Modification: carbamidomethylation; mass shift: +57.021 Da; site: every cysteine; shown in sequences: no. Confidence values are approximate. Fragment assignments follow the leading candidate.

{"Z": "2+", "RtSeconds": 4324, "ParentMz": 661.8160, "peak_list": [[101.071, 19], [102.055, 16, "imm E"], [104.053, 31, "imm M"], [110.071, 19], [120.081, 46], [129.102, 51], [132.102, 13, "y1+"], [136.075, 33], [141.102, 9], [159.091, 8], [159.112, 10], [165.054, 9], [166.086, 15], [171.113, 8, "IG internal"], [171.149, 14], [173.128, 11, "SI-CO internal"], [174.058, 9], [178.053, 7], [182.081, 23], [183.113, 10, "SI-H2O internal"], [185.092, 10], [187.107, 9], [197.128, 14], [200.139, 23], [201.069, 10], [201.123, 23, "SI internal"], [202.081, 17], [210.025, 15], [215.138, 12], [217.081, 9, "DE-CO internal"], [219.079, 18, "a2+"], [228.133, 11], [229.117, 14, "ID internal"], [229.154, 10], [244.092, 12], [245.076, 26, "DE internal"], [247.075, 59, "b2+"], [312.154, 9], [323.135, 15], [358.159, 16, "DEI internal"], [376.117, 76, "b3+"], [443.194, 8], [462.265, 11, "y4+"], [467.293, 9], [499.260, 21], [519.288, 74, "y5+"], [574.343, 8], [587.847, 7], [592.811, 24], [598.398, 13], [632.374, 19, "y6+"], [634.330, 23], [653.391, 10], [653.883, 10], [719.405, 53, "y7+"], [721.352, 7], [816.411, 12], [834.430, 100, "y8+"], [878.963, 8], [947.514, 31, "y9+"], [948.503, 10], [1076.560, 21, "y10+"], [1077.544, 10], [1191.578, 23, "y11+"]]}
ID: MDEIDSIGSSRL
How sure: 99%
Mods: none
Chemical formula: C53H91N15O22S
Error: -0.7 ppm
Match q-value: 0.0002
Protein: 26S proteasome regulatory subunit 8 (PSMC5, P62195)
Residues: 248-259
Organism: Homo sapiens

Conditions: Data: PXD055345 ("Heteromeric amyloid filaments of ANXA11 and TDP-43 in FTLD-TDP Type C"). Derived from Homo sapiens. Sample details: material: prefrontal cortex, sarkosyl-insoluble filament extract; clinical group: FTLD-TDP type C; extract: sarkosyl-insoluble, chymotrypsin digest; fraction: 1. Digestion enzyme: chymotrypsin. These are HCD spectra acquired on Q Exactive Plus.